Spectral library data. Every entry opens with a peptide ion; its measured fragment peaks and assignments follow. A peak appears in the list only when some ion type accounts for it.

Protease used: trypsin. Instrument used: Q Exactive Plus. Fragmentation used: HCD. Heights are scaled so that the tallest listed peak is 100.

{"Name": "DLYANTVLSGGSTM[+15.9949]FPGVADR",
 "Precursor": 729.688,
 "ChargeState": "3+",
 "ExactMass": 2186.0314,
 "ms2": [[104.053,12,"Imm-M"],[120.081,11,"Imm-F"],[136.076,59,"Imm-Y"],[155.082,4,"internal PG"],[175.119,20,"y1"],[201.123,36,"a2"],[216.098,4,"internal NT"],[229.118,18,"b2"],[307.667,17,"y6 2+"],[315.167,3,"internal NTV"],[361.183,7,"y3"],[392.182,11,"b3"],[463.218,4,"b4"],[517.273,17,"y5"],[597.303,4,"y6-NH3"],[614.326,100,"y6"],[678.307,5,"b6"],[759.368,9,"b7-H2O"],[873.441,5,"b8-NH3"],[908.429,19,"y8"],[1009.479,8,"y9"],[1210.551,5,"y12"],[1297.587,7,"y13"],[1410.669,4,"y14"]]}
Match confidence: 99%